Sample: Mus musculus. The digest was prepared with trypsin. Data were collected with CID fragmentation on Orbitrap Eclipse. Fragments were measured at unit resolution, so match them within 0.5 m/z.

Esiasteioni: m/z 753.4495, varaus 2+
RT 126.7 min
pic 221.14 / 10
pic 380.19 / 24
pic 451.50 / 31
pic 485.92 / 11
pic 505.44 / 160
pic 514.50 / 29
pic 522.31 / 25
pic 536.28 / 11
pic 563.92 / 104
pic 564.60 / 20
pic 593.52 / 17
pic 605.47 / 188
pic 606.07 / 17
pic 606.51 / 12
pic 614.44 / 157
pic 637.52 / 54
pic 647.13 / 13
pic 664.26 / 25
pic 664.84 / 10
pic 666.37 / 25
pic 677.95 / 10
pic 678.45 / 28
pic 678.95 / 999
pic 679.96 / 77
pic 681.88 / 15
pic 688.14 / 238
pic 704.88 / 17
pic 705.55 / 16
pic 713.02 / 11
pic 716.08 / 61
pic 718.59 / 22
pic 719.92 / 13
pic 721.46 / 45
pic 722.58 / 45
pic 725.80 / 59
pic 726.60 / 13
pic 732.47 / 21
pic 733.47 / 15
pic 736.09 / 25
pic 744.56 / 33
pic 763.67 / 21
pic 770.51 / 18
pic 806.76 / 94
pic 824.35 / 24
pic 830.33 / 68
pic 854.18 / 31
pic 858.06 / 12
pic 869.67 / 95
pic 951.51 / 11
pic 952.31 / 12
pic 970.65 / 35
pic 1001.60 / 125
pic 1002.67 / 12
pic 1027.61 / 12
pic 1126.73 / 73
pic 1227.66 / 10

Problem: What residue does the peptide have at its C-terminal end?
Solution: Leucine or isoleucine, written L/I.

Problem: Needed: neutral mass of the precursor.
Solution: Multiplying (m/z − 1.00728) by 2 gives a neutral mass of 1504.884 Da.

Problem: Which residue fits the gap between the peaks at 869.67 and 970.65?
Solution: The spacing comes out at 100.98. That corresponds to threonine (T), residue mass 101.05.

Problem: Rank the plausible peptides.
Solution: (tmtpro)-TVPPAVTGVTFL - 0.99

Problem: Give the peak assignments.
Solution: b2 at 505.44, y10 at 1001.60, b6 at 869.67, b9 at 1126.73, y6 at 637.52, b7 at 970.65, parent-H2O++ at 744.56, y3 at 380.19, y7-H2O at 718.59, y10 13C at 1002.67

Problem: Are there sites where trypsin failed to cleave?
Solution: Zero missed sites.

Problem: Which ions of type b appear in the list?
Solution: b2, b6, b7 and b9.

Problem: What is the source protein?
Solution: Fructose-bisphosphate aldolase A (Aldoa, P05064), residues 260 to 271.